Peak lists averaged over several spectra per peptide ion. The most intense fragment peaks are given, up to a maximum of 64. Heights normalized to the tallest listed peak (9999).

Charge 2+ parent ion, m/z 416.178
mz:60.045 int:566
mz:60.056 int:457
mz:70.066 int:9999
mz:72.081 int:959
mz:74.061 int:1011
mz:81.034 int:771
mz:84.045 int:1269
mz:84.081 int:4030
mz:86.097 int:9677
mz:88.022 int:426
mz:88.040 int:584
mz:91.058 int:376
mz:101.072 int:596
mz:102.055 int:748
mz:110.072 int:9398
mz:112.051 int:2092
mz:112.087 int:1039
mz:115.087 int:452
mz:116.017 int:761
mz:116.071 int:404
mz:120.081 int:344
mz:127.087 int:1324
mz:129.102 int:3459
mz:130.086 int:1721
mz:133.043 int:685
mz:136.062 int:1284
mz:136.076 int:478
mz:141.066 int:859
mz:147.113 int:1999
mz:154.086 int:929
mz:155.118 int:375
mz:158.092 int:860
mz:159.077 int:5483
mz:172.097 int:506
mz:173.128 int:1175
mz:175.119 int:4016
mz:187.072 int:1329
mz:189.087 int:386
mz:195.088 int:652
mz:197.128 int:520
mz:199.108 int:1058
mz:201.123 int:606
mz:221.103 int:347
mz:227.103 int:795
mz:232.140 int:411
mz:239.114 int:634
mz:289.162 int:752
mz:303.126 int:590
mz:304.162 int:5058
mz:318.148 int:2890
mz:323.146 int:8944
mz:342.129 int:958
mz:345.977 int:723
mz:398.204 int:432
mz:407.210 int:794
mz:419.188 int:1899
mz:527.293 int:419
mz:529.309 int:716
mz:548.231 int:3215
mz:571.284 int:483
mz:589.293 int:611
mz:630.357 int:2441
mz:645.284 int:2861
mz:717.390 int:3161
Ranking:
* DAPEDER [almost certain]
Elemental formula: C32H50N10O16
Theoretical neutral mass: 830.3406 Da
Source protein: GTP pyrophosphokinase (relA, P0AG20)
Position in protein: 165-171
Species: Escherichia coli
Residues the ladder does not order: D1-A2
Matched peaks:
70.07 → P immonium
323.15 → y5++
159.08 → a2
304.16 → y2
175.12 → y1
548.23 → y4
645.28 → y5
419.19 → y3
187.07 → b2
84.05 → E-H2O immonium
112.09 → R-NH3 immonium
342.13 → int(PED)
158.09 → y1-NH3
102.06 → E immonium
88.04 → a1

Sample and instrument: Sampled organism(s): Escherichia coli. The fragments were produced by HCD.